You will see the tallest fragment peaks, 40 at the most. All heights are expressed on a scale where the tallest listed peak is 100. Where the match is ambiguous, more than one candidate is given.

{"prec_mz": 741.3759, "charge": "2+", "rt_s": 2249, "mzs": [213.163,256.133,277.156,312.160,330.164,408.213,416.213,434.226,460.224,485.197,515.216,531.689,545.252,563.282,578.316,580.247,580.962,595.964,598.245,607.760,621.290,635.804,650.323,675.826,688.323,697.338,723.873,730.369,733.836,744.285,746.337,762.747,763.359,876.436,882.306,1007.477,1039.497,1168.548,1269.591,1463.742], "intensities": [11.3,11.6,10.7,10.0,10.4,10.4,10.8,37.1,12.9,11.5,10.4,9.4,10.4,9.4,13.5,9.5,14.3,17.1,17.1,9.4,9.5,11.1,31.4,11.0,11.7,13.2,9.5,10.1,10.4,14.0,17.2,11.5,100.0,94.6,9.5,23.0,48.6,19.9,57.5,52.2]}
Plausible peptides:
* IVTEYLNSQESAK - 0.99
Formula: C64H104N16O24
Calculated monoisotopic mass: 1480.7409 Da
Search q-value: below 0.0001
Protein match: Staphylococcal nuclease domain-containing protein (snd1, A0A8C9YKT4)
Position in protein: 889-901
Observed mass: 1480.737 Da
Order taken from the database: I1-V2, N7-Q9, E10-K13
Labelled peaks: 763.359 (y7) | 876.436 (y8) | 1269.591 (y11) | 1039.497 (y9) | 434.226 (y4) | 1168.548 (y10) | 746.337 (y7-NH3) | 213.163 (b2) | 675.826 (y12-H2O 2+) | 416.213 (y4-H2O) | 277.156 (internal-YL) | 330.164 (internal-VTE) | 545.252 (y5-NH3)

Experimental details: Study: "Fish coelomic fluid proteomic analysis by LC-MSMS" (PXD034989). The digestion used trypsin. The spectra were recorded on timsTOF Pro.